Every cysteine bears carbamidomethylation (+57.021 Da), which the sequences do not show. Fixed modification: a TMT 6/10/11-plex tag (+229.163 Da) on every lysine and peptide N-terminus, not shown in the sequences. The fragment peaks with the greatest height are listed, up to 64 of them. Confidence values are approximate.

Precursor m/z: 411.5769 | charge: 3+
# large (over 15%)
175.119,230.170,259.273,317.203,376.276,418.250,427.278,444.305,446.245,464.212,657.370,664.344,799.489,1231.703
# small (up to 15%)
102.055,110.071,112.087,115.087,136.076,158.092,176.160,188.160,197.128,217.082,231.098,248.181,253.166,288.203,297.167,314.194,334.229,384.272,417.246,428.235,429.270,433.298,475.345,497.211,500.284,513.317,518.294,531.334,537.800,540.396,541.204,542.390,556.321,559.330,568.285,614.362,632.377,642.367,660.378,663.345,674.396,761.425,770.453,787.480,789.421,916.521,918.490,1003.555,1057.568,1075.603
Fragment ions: {"y1 +R": 175.119, "y3 +LR": 444.305, "y5 +TE": 674.396, "y6 +I": 787.480, "y7 +E": 916.521, "b1 +S": 317.203, "b2 +E": 446.245, "b3 +I": 559.330, "b4 +T": 660.378, "b5 +E": 789.421, "y1-NH3": 158.092, "y2-NH3": 314.194, "y3-NH3": 427.278, "y4-NH3": 556.321, "y5-NH3": 657.370, "y6-NH3": 770.453, "b2-H2O": 428.235, "b4-H2O": 642.367, "a2": 418.250, "a3": 531.334, "a5": 761.425, "int TELR": 500.284, "imm. E": 102.055, "imm. R-NH3": 112.087, "intact tag": 230.170}
Rank 1: SEITELRR
Match confidence: 0.99
Monoisotopic mass: 1231.7087 Da | Mass error: +0.1 ppm | Intensity explained: 46% | Bonds covered: 6 of 7 | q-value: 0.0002 | Neutral mass: 1231.709 Da | Residues the ladder does not order: L6-R7

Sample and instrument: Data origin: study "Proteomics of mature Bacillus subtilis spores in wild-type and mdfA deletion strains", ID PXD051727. The sample analysed here came from Bacillus subtilis PY79. Enzyme used for proteolysis: trypsin. The spectra were recorded on Orbitrap Fusion.